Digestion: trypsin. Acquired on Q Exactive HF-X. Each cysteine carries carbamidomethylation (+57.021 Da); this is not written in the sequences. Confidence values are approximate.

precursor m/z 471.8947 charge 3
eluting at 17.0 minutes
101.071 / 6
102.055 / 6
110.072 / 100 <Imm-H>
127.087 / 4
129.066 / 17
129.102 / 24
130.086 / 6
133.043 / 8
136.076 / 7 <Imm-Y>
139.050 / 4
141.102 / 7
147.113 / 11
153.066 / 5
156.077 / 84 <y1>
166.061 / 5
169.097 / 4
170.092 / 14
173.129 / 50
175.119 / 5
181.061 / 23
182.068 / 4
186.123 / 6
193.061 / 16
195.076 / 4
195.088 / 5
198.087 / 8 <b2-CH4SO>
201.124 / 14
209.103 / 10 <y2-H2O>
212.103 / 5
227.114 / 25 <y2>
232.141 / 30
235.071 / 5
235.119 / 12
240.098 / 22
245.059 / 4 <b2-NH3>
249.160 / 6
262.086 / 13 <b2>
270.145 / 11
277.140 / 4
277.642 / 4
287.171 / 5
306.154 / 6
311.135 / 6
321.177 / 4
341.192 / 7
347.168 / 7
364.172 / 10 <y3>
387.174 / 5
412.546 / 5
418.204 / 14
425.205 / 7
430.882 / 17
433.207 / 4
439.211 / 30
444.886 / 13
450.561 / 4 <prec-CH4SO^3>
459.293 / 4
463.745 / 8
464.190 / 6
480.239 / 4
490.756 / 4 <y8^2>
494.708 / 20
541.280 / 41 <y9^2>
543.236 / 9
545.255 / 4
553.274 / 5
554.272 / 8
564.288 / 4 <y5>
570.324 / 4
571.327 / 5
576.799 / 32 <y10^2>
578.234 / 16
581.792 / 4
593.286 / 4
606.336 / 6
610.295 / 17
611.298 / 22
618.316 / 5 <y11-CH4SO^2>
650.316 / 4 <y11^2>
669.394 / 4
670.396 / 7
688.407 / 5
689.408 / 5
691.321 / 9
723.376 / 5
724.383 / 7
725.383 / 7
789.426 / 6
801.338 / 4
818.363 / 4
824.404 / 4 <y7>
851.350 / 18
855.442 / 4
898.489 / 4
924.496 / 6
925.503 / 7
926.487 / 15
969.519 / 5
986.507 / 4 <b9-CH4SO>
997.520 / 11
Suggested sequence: NM(ox)ATRPYSIHAH, very high
Modifications: oxidation on M2
Formula: C60H92N20O18S
Calculated mass: 1412.6619 Da
Precursor mass error: +0.2 ppm
Intensity explained: 33%
Bonds covered: 9 of 11
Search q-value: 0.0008
Protein match: Ceruloplasmin (CP, P00450)
Neutral mass: 1412.662 Da
Peptide ends: one end was not made by the enzyme
Order not fixed by the main ion series: P6-Y7, S8-I9